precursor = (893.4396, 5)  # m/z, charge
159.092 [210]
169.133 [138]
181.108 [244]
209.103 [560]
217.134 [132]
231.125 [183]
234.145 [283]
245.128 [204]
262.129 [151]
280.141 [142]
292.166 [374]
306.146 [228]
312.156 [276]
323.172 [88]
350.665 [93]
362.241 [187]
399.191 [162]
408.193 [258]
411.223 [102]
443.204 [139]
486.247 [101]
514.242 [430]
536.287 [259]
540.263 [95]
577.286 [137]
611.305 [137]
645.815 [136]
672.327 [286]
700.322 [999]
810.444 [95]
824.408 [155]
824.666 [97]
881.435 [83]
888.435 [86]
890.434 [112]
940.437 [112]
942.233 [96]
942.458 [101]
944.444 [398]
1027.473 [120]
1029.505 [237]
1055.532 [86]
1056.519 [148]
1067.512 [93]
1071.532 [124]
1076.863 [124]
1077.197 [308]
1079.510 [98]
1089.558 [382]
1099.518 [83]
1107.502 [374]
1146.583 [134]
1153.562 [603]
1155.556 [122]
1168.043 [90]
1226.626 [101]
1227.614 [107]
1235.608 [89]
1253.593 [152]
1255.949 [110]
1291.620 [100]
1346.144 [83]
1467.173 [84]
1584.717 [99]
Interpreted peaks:
234.145 y2 +SK
362.241 y3 +K
810.444 y7
1056.519 y9 +MD
1153.562 y10 +P
577.286 y10²⁺
645.815 y11²⁺ +H
1099.518 y18²⁺
1168.043 y19²⁺ +H
1076.863 y28³⁺
209.103 b2 +HA
280.141 b3 +A
443.204 b4 +Y
514.242 b5 +A
700.322 b6 +W
350.665 b6²⁺
399.191 b7²⁺ +P
944.444 b8 +F
1107.502 b9 +Y
1235.608 b10 +K
940.437 b24³⁺
1089.558 y10-CH4SO
1226.626 y11-CH4SO
262.129 b3-H2O
181.108 a2
486.247 a5
672.327 a6
1079.510 a9
217.134 PF-CO internal
245.128 PF internal
292.166 YK internal
306.146 AAY internal
312.156 PVD internal
408.193 PFY internal
411.223 PVDV internal
536.287 PFYK internal
611.305 PVDVEA internal
159.092 imm W
1077.197 y28³⁺ isotope
Suggested sequence: HAAYAWPFYKPVDVEALGLHDYC(cam)DIIKHPMDM(ox)STIKSK (good)
Elemental formula: C204H304N50O57S3; Monoisotopic mass: 4462.1589 Da; Error: +0.6 ppm; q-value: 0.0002; Source protein: Bromodomain-containing protein 4 (BRD4, O60885); Residues whose order the peaks leave open: H1-A2, P11-L19, D21-D24, I25-K27, M30-D31, M32-I35, S37-K38

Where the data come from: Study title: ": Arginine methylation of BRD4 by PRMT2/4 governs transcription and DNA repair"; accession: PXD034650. Origin (species): Homo sapiens. Sample details: strain: HEK293T; material: Myc-BRD4 immunoprecipitate gel band; genotype: overexpression of Myc-BRD4. Peptides were generated by digestion with trypsin. These are HCD spectra acquired on Orbitrap Fusion Lumos.